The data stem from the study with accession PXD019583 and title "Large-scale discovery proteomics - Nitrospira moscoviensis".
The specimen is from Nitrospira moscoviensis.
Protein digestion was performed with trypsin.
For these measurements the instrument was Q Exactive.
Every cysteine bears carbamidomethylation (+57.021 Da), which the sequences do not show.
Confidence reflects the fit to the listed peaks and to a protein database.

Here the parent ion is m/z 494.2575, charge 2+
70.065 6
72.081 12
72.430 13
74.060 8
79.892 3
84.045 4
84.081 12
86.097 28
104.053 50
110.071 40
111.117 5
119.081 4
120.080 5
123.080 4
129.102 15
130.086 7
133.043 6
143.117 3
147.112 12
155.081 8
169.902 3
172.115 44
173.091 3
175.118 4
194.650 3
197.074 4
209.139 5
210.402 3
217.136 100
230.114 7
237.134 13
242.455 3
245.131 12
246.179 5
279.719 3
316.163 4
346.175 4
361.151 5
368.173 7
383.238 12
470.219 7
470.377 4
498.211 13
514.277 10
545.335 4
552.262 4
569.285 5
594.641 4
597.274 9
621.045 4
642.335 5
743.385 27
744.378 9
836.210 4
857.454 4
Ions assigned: 72.081 -> imm(V); 74.060 -> imm(T); 84.045 -> imm(Q-NH3); 84.081 -> imm(K-NH3); 86.097 -> imm(L/I); 104.053 -> imm(M); 110.071 -> imm(H); 129.102 -> y1-H2O; 130.086 -> y1-NH3; 147.112 -> y1; 209.139 -> internal-HV-CO; 217.136 -> a2; 230.114 -> internal-TQ; 237.134 -> internal-HV; 245.131 -> b2; 246.179 -> y2; 346.175 -> b3; 361.151 -> internal-TQM; 368.173 -> internal-MHV; 383.238 -> y3; 498.211 -> internal-TQMH; 514.277 -> y4; 642.335 -> y5; 743.385 -> y6
Proposed sequence: MITQMHVK
Confidence in the match: almost certain
Modifications: none; Calculated monoisotopic mass: 986.5041 Da; Explained intensity: 69%; Source protein: BFN domain-containing protein (NITMOv2_1764, A0A0K2GBD7); Species: Nitrospira moscoviensis; Observed mass: 986.500 Da